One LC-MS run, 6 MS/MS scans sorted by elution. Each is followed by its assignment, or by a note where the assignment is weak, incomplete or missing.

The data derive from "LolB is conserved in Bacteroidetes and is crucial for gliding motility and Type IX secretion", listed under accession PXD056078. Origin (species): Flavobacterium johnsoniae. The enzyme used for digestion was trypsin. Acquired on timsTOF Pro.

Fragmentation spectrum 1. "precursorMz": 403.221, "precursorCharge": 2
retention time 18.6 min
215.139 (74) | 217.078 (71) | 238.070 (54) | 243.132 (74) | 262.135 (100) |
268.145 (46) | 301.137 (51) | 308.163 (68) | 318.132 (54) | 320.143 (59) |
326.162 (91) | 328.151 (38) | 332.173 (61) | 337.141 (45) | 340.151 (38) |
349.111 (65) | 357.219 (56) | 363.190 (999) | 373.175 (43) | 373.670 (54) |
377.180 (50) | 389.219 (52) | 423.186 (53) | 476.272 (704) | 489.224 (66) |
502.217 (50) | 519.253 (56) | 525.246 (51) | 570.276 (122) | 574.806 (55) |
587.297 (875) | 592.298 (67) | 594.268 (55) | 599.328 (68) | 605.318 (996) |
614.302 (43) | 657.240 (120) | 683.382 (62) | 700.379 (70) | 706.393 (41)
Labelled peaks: y2 +DK = 262.14 | y3 +T = 363.19 | y4 +I = 476.27 | y5 +E = 605.32 | y5-H2O = 587.30 | y6-H2O = 700.38 | internal IT = 215.14 | internal LE = 243.13
Ranked matches:
#1 SLEITDK, tentative, 55%

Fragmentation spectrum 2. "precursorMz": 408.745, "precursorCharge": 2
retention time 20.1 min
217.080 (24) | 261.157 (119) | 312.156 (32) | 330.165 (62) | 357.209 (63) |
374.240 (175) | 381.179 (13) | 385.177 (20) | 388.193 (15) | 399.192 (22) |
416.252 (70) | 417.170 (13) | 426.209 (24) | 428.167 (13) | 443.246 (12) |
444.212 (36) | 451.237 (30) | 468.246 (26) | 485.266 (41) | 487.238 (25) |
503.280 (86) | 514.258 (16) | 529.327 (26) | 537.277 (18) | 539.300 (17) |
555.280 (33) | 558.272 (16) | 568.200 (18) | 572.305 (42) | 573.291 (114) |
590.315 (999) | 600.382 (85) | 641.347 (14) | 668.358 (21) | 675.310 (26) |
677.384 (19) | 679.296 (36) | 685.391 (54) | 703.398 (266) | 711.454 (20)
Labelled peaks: y2 +NK = 261.16 | y3 +L = 374.24 | y4 +E = 503.28 | y5 +S = 590.32 | y6 +I = 703.40 | b4 = 443.25 | y3-NH3 = 357.21 | y4-H2O = 485.27 | y5-H2O = 572.31 | y5-NH3 = 573.29 | y6-H2O = 685.39 | internal SE = 217.08 | internal ISE-H2O = 312.16 | internal ISE = 330.17 | internal SELN = 444.21
Ranked matches:
#1 LISELNK, good, 95%
Mods: none
Matched intensity: 77%
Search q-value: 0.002

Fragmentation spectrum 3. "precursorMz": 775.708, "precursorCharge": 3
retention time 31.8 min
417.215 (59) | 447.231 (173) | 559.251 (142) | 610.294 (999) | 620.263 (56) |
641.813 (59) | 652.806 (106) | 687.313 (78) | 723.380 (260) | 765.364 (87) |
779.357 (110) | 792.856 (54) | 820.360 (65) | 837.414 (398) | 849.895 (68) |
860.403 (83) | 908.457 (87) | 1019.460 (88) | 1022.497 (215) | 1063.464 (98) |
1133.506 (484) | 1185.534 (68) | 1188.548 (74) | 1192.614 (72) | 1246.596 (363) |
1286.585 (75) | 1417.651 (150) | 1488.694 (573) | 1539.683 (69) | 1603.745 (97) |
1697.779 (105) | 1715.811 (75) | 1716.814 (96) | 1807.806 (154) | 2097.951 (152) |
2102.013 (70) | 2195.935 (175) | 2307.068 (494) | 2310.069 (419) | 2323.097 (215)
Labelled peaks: no assignments
Ranked matches: no reliable match

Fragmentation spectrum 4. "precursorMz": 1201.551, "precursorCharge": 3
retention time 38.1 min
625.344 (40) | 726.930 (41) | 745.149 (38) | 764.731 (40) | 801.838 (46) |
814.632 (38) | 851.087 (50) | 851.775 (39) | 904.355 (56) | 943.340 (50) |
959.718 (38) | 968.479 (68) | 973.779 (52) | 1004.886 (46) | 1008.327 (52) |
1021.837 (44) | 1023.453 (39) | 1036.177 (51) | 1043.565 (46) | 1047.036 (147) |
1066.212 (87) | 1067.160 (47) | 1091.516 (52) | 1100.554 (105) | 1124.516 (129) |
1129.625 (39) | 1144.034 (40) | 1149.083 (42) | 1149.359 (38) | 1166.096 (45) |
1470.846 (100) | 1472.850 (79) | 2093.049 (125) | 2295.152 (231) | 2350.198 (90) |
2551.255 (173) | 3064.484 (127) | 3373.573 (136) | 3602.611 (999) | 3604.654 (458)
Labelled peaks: no assignments
Ranked matches: none found

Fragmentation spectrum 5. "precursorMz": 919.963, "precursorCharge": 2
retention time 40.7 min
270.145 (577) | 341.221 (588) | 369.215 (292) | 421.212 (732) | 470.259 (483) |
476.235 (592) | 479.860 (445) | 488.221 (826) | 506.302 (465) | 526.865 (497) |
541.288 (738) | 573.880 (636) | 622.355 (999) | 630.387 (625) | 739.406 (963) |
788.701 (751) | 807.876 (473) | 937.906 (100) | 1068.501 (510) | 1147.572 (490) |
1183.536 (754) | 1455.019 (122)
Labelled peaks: no assignments
Ranked matches: unknown

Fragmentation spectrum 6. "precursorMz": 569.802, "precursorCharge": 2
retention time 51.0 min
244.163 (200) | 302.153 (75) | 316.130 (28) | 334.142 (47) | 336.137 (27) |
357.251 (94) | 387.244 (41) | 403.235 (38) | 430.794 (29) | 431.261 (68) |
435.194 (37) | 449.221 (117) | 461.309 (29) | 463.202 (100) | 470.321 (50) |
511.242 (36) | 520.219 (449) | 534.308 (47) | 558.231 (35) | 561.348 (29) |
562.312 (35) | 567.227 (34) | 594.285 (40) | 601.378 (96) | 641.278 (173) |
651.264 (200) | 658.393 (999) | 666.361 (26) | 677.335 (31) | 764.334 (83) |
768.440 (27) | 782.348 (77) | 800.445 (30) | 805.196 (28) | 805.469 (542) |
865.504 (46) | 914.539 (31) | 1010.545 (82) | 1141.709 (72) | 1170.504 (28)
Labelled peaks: no assignments
Ranked matches: unassigned